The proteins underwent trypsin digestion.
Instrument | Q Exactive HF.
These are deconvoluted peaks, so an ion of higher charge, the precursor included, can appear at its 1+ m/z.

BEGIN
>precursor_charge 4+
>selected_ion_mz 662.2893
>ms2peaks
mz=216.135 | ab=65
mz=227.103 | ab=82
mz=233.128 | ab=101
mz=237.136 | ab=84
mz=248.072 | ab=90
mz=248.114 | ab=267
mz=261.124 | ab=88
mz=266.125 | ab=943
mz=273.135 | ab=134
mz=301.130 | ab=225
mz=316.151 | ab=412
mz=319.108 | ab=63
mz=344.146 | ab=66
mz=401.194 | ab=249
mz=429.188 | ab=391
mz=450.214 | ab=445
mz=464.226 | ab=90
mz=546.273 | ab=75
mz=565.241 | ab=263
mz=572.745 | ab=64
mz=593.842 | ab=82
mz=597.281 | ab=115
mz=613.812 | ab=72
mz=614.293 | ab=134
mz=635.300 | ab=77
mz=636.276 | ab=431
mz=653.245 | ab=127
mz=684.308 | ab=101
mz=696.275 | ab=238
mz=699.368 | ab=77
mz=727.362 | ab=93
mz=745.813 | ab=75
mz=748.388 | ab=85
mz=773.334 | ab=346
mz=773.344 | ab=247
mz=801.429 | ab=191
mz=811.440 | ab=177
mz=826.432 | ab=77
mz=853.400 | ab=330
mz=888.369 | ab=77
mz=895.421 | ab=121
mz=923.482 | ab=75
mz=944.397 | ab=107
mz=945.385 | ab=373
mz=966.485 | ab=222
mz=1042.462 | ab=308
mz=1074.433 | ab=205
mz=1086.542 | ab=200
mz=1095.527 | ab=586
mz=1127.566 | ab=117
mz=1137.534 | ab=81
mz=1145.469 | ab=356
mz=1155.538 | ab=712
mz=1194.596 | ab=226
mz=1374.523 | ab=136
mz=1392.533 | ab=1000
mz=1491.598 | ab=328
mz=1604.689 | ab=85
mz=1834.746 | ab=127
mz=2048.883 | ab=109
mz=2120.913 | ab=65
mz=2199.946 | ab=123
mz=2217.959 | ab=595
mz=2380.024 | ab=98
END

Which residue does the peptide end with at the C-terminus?
Arginine [R].

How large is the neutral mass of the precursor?
Mass (neutral) 2645.128 Da, computed as (m/z − 1.00728) × 4.

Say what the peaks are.
m/z 216.135: int SK
m/z 233.128: int YP-CO
m/z 248.072: int SC[+57.0215]
m/z 248.114: b3-H2O
m/z 261.124: int YP
m/z 266.125: b3
m/z 273.135: int HY-CO
m/z 301.130: int HY
m/z 319.108: int SC[+57.0215]A
m/z 344.146: int DDL
m/z 401.194: a4
m/z 429.188: b4
m/z 450.214: y4
m/z 464.226: b9(2+)
m/z 565.241: y5
m/z 597.281: b6
m/z 636.276: y6
m/z 653.245: y12(2+)
m/z 684.308: b7
m/z 773.334: y7
m/z 888.369: y8
m/z 945.385: y9
m/z 1042.462: b10
m/z 1074.433: y10
m/z 1137.534: b11-H2O
m/z 1145.469: y11
m/z 1155.538: b11
m/z 1374.523: y13-H2O
m/z 1392.533: y13
m/z 1491.598: y14
m/z 1604.689: y15
m/z 1834.746: y17
m/z 2120.913: y20
m/z 2199.946: y21-H2O
m/z 2217.959: y21

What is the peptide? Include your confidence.
GAHYPASKDDLVSC[+57.0215]AEGN[+0.9840]HADSGMR - very strong, 98%

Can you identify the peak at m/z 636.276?
The ion at m/z 636.276 is y6, corresponding to the last 6 residues (ADSGMR), charge 1+.

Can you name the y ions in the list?
y4, y5, y6, y7, y8, y9, y10, y11, y12, y13, y14, y15, y17, y20 and y21.

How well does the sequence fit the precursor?
Taking 662.2881 as the calculated m/z, the error equals +1.7 ppm.